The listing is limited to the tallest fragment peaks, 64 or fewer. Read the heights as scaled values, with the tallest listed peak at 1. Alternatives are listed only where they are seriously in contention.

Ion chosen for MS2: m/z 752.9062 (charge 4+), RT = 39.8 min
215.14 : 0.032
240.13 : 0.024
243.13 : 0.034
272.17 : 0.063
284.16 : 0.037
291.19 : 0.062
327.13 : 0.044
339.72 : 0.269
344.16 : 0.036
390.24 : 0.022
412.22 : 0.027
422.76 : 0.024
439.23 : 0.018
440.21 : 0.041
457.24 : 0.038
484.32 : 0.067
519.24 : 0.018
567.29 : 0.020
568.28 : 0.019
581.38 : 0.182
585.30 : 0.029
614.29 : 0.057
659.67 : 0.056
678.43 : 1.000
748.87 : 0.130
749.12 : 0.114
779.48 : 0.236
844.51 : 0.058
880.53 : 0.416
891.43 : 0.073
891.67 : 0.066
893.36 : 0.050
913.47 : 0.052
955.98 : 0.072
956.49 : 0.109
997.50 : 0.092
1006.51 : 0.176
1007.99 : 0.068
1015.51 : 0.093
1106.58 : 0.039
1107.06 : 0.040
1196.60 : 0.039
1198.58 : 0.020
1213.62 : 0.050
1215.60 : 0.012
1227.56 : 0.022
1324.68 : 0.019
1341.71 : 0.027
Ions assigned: 484.32 y4 | 581.38 y5 | 291.19 y5²⁺ | 678.43 y6 | 339.72 y6²⁺ | 779.48 y7 | 390.24 y7²⁺ | 880.53 y8 | 344.16 b3 | 457.24 b4 | 585.30 b5 | 913.47 b8 | 1213.62 b11 | 1341.71 b12 | 1015.51 b20²⁺ | 327.13 b3-NH3 | 439.23 b4-H2O | 440.21 b4-NH3 | 567.29 b5-H2O | 568.28 b5-NH3 | 997.50 b9-NH3 | 1196.60 b11-NH3 | 1324.68 b12-NH3 | 955.98 b19-H2O²⁺ | 1006.51 b20-H2O²⁺ | 1107.06 b22-NH3²⁺ | 956.49 b19-H2O²⁺ isotope
Leading candidate: QSQIQKEATAQKPTASSGSTVTTPPPLVR
Reliability: fairly high, 90%
Could also be: n/a
Matched intensity: 76%
Backbone bonds with an ion: 12 of 28
Species: Mus musculus

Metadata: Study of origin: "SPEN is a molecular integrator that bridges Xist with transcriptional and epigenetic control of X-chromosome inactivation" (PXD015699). The material is from Mus musculus. The sample: material: nuclear extract; extract: GFP-trap immunoprecipitate. Protein digestion was performed with trypsin. Instrument used: Q Exactive HF-X. Fragmentation used: HCD.